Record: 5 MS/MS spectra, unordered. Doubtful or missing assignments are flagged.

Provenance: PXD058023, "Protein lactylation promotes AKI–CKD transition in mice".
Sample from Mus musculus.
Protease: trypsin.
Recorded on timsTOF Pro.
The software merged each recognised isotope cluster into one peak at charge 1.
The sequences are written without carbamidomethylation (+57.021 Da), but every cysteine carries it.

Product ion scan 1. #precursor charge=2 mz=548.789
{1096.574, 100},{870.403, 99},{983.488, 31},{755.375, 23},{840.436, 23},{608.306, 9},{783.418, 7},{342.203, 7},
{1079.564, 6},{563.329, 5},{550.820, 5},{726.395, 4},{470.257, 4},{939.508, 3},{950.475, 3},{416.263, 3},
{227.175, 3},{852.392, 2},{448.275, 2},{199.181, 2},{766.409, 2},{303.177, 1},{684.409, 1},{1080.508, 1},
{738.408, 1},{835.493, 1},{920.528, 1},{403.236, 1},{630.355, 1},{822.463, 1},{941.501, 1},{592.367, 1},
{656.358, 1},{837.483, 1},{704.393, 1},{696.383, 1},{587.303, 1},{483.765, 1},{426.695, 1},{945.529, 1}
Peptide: LLDFCK(hib)SK - strong
Protein: Aldo-keto reductase family 1 member C21 (Akr1c21, Q91WR5); Organism: Mus musculus; Precursor neutral mass: 1095.563 Da; Stretches of unproven order: K6-S7
Peak assignments:
{1096.574, 100} prec,{870.403, 99} y6,{983.488, 31} y7,{755.375, 23} y5,{840.436, 23} unknown,{608.306, 9} y4,{783.418, 7} unknown,{342.203, 7} b3,
{1079.564, 6} unknown,{563.329, 5} unknown,{550.820, 5} unknown,{726.395, 4} unknown,{470.257, 4} unknown,{939.508, 3} unknown,{950.475, 3} b7,{416.263, 3} unknown,
{227.175, 3} b2,{852.392, 2} y6-H2O,{448.275, 2} y3,{199.181, 2} a2,{766.409, 2} unknown,{303.177, 1} unknown,{684.409, 1} unknown,{1080.508, 1} unknown,
{738.408, 1} unknown,{835.493, 1} unknown,{920.528, 1} unknown,{403.236, 1} unknown,{630.355, 1} unknown,{822.463, 1} unknown,{941.501, 1} unknown,{592.367, 1} unknown,
{656.358, 1} unknown,{837.483, 1} unknown,{704.393, 1} unknown,{696.383, 1} unknown,{587.303, 1} unknown,{483.765, 1} unknown,{426.695, 1} y6-H2O++,{945.529, 1} unknown

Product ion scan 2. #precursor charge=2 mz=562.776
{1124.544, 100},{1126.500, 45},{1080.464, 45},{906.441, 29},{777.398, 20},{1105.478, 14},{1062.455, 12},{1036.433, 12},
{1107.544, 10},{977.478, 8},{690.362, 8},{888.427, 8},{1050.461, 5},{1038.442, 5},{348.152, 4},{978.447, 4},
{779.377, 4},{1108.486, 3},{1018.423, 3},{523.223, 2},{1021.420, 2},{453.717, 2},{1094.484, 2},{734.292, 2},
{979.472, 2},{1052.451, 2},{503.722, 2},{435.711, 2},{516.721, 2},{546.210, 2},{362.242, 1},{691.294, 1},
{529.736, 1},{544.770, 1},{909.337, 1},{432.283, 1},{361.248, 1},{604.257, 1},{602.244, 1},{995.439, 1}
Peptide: FAESEEAK(hib)K - strong
Precursor neutral mass: 1123.537 Da; Termini: one end was not made by the enzyme; Stretches of unproven order: none
Peak assignments:
{1124.544, 100} prec,{1126.500, 45} unknown,{1080.464, 45} unknown,{906.441, 29} y7,{777.398, 20} y6,{1105.478, 14} unknown,{1062.455, 12} unknown,{1036.433, 12} unknown,
{1107.544, 10} unknown,{977.478, 8} y8,{690.362, 8} y5,{888.427, 8} y7-H2O,{1050.461, 5} unknown,{1038.442, 5} unknown,{348.152, 4} b3,{978.447, 4} b8,
{779.377, 4} unknown,{1108.486, 3} unknown,{1018.423, 3} unknown,{523.223, 2} unknown,{1021.420, 2} unknown,{453.717, 2} y7++,{1094.484, 2} unknown,{734.292, 2} unknown,
{979.472, 2} unknown,{1052.451, 2} unknown,{503.722, 2} unknown,{435.711, 2} unknown,{516.721, 2} unknown,{546.210, 2} b5-H2O,{362.242, 1} unknown,{691.294, 1} unknown,
{529.736, 1} unknown,{544.770, 1} unknown,{909.337, 1} unknown,{432.283, 1} y3,{361.248, 1} y2,{604.257, 1} unknown,{602.244, 1} unknown,{995.439, 1} unknown

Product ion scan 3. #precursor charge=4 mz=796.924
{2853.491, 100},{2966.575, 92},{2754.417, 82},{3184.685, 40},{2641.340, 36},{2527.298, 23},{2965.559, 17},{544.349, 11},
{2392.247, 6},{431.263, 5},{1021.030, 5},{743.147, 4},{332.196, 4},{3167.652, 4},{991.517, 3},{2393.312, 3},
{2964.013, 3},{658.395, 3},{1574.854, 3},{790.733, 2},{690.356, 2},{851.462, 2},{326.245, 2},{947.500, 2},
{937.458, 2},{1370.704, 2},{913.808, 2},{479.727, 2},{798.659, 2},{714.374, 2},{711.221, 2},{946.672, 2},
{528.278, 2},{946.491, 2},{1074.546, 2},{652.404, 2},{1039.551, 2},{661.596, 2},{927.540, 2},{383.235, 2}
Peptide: AFIVLNPEFLSHDQEQLIK(lac)ELQHHVK - very weak
Precursor neutral mass: 3183.667 Da
Peak assignments:
{2853.491, 100} y23,{2966.575, 92} y24,{2754.417, 82} y22,{3184.685, 40} prec,{2641.340, 36} y21,{2527.298, 23} y20,{2965.559, 17} unknown,{544.349, 11} b5,
{2392.247, 6} unknown,{431.263, 5} b4,{1021.030, 5} y16++,{743.147, 4} unknown,{332.196, 4} b3,{3167.652, 4} unknown,{991.517, 3} b17++,{2393.312, 3} unknown,
{2964.013, 3} unknown,{658.395, 3} b6,{1574.854, 3} unknown,{790.733, 2} unknown,{690.356, 2} unknown,{851.462, 2} y13++,{326.245, 2} int. IVL,{947.500, 2} unknown,
{937.458, 2} unknown,{1370.704, 2} unknown,{913.808, 2} unknown,{479.727, 2} unknown,{798.659, 2} unknown,{714.374, 2} unknown,{711.221, 2} unknown,{946.672, 2} unknown,
{528.278, 2} unknown,{946.491, 2} unknown,{1074.546, 2} unknown,{652.404, 2} unknown,{1039.551, 2} b18-NH3++,{661.596, 2} unknown,{927.540, 2} unknown,{383.235, 2} y3

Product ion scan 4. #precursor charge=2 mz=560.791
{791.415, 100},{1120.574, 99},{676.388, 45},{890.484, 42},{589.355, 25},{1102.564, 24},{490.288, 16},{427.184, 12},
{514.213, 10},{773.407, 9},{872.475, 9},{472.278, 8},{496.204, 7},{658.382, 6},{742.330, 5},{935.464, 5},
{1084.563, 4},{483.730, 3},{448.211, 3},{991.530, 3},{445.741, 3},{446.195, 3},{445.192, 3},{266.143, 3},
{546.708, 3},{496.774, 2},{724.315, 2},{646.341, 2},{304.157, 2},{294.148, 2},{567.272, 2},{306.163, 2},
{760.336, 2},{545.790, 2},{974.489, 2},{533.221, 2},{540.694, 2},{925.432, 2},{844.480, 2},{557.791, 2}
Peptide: ETVDSVEK(hib)K - moderate; or ETVDSVEKK(hib) - very weak
Localization is not certain.
Protein: Laminin subunit beta-1 (Lamb1, P02469); Organism: Mus musculus; Precursor neutral mass: 1119.567 Da
Peak assignments, taking the likeliest candidate:
{791.415, 100} y6,{1120.574, 99} prec,{676.388, 45} y5,{890.484, 42} y7,{589.355, 25} y4,{1102.564, 24} unknown,{490.288, 16} y3,{427.184, 12} b4-H2O,
{514.213, 10} b5-H2O,{773.407, 9} y6-H2O,{872.475, 9} y7-H2O,{472.278, 8} y3-H2O,{496.204, 7} unknown,{658.382, 6} y5-H2O,{742.330, 5} b7-H2O,{935.464, 5} unknown,
{1084.563, 4} unknown,{483.730, 3} unknown,{448.211, 3} unknown,{991.530, 3} y8,{445.741, 3} y7++,{446.195, 3} unknown,{445.192, 3} b4,{266.143, 3} unknown,
{546.708, 3} unknown,{496.774, 2} unknown,{724.315, 2} unknown,{646.341, 2} unknown,{304.157, 2} unknown,{294.148, 2} unknown,{567.272, 2} unknown,{306.163, 2} unknown,
{760.336, 2} b7,{545.790, 2} unknown,{974.489, 2} unknown,{533.221, 2} unknown,{540.694, 2} unknown,{925.432, 2} unknown,{844.480, 2} unknown,{557.791, 2} unknown

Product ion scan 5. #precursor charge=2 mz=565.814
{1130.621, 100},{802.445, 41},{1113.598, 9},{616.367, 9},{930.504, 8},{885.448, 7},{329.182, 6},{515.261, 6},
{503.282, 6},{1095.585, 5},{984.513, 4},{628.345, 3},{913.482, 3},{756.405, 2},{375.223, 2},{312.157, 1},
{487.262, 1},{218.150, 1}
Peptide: K(lac)QWLQEVK - moderate
Precursor neutral mass: 1129.613 Da
Peak assignments:
{1130.621, 100} prec,{802.445, 41} y6,{1113.598, 9} unknown,{616.367, 9} y5,{930.504, 8} y7,{885.448, 7} b6,{329.182, 6} b2,{515.261, 6} b3,
{503.282, 6} y4,{1095.585, 5} unknown,{984.513, 4} b7,{628.345, 3} b4,{913.482, 3} y7-NH3,{756.405, 2} b5,{375.223, 2} y3,{312.157, 1} b2-NH3,
{487.262, 1} a3,{218.150, 1} unknown